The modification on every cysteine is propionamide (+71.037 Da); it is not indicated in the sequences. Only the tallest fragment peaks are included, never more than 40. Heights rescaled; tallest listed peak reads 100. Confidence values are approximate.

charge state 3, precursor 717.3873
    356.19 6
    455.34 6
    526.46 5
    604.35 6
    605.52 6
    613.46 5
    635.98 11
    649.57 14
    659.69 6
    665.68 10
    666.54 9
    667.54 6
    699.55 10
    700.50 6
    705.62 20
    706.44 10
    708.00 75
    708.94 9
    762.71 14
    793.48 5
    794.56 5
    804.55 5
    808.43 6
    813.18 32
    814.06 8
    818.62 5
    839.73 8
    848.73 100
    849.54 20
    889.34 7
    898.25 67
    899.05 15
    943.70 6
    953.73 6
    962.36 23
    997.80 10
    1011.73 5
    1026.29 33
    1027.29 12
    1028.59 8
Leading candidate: VGAQVATLLSDEGHNVVVVDK [99%]
Elemental formula: C93H156N26O32
Theoretical neutral mass: 2149.1379 Da
Share of listed intensity explained: 54%
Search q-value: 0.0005
Neutral mass: 2149.140 Da
Annotated peaks: 356.19 -> b4 | 526.46 -> b6 | 649.57 -> y12²⁺ | 665.68 -> y19³⁺ | 705.62 -> y13²⁺ | 762.71 -> y14²⁺ | 813.18 -> y15²⁺ | 848.73 -> y16²⁺ | 898.25 -> y17²⁺ | 962.36 -> y18²⁺ | 997.80 -> y19²⁺ | 1026.29 -> y20²⁺

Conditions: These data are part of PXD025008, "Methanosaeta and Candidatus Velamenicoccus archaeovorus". Conditions of this sample: run type: fraction series; organism: Methanosaeta and Candidatus Velamenicoccus archaeovorus (enrichment culture); material: cells; medium: methanogenic medium with limonene as carbon source; fraction: gel slice 10. The enzyme used for digestion was trypsin. Note that the data were acquired on LTQ Orbitrap Velos with CID fragmentation. Fragments were measured at unit resolution, so match them within 0.5 m/z.